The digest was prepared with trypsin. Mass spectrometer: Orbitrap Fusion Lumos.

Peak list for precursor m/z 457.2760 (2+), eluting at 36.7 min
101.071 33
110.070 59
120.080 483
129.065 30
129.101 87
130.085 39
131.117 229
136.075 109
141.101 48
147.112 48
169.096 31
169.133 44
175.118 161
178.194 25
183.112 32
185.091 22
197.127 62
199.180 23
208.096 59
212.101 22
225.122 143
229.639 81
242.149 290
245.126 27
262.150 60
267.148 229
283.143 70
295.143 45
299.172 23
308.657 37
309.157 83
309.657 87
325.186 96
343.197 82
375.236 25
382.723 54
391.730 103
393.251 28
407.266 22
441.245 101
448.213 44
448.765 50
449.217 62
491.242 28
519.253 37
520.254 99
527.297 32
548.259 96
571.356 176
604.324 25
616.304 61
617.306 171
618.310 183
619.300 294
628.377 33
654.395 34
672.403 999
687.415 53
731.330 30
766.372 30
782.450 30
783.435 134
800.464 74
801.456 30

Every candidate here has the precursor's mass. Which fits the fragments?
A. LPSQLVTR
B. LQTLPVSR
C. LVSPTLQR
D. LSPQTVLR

B (LQTLPVSR). Matches (b and y ions) = 3 for A, 8 for B, 2 for C and 2 for D.

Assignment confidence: 99%
What each peak is: 101.071 is imm Q; 169.133 is internal PV-CO; 175.118 is y1; 197.127 is internal PV; 225.122 is b2-NH3; 229.639 is y4++; 242.149 is b2; 245.126 is y2-NH3; 262.150 is y2; 325.186 is b3-H2O; 343.197 is b3; 391.730 is y7-H2O++; 441.245 is y4-NH3; 448.765 is prec-NH3++; 571.356 is y5; 654.395 is y6-H2O; 672.403 is y6; 782.450 is y7-H2O; 783.435 is y7-NH3; 800.464 is y7